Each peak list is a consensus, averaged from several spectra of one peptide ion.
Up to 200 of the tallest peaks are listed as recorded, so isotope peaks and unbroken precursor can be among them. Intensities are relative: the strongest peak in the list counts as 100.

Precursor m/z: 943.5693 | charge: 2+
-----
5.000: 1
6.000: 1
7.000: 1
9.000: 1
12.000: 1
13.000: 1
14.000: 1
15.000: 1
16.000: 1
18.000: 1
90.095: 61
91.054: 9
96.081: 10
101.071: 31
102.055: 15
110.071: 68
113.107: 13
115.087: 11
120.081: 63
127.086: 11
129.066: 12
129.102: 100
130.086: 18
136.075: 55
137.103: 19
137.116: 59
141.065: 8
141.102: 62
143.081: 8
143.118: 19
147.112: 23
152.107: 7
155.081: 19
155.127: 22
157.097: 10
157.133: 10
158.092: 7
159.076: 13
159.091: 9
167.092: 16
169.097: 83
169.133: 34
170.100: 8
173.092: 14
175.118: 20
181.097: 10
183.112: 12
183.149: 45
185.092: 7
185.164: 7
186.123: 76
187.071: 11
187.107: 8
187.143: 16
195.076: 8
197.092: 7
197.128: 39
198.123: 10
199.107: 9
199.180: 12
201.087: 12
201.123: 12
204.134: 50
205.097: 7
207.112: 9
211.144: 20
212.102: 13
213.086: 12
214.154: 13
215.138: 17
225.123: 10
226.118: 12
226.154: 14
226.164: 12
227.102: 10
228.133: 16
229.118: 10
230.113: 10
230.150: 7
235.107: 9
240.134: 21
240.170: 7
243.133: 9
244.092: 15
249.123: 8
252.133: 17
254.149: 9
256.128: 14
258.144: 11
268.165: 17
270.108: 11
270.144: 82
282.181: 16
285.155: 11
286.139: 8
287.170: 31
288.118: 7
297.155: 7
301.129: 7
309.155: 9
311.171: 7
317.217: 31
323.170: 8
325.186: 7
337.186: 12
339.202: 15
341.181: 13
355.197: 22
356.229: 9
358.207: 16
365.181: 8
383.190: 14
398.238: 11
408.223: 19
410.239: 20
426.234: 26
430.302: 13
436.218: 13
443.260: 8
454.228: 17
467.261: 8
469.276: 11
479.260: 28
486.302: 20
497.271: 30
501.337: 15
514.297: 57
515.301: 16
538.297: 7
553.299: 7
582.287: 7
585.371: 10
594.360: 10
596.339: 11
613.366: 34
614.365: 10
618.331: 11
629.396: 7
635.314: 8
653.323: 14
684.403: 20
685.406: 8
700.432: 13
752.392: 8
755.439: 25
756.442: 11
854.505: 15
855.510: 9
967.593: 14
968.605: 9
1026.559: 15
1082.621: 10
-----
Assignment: GVTK[Label:13C(6)15N(2)]AVAAVNGPIAQALIGK
Chance of being right: 90%
PTMs: a heavy SILAC label on K4 | Elemental formula: C78[13C]6H148N22[15N]2O24 | Monoisotopic mass: 1885.1240 Da | Matched intensity: 19% | Bonds covered: 10 of 19 | Protein match: Enolase (eno, P0A6P9) | Residues: 63-82 | Organism: Escherichia coli
Marked peaks: 129.102 a2; 186.123 y2-H2O; 204.134 y2; 101.071 Imm-Q; 317.217 y3; 147.112 y1; 240.134 b3-H2O; 684.403 b15-H2O++; 130.086 y1-NH3; 501.337 y5; 967.593 y10; 700.432 y7; 430.302 y4; 258.144 b3; 157.097 b2; 968.605 y10 isotope; 187.107 y2-NH3; 629.396 y6; 230.150 a3

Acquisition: This sample is of Escherichia coli origin. Fragmentation technique: HCD.